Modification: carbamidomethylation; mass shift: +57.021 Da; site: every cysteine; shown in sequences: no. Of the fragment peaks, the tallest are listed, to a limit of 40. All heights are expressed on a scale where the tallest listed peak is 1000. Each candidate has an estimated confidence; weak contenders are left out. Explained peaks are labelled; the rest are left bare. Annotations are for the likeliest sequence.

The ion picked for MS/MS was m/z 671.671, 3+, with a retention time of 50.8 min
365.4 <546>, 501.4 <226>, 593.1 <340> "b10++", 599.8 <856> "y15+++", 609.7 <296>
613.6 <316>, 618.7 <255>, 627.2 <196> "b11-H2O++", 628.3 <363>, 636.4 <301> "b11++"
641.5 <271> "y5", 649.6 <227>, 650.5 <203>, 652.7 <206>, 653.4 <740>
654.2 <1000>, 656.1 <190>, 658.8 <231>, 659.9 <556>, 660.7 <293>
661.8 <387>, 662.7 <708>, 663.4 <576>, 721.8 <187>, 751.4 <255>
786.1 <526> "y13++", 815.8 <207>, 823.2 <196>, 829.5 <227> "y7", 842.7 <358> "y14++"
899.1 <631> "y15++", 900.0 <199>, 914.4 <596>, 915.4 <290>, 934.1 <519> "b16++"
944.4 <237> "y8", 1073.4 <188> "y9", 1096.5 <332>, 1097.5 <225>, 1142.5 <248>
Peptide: SELIKKQIEDSTSEYDK
Confidence: confident
Formula: C86H141N21O34; Monoisotopic mass: 2011.9950 Da; Intensity explained: 32%; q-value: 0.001; From protein: Chaperonin GroEL (groEL, P0C923); Organism: Borreliella burgdorferi; Neutral mass: 2011.991 Da; Stretches of unproven order: S1-E2, K5-I8, S13-D16

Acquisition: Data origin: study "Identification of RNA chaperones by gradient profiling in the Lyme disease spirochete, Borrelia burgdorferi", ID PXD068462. Species: Borreliella burgdorferi. Cleaved with trypsin. Spectra from LTQ Orbitrap Velos, fragmentation method CID. The fragment scans are low resolution (about ±0.5 m/z).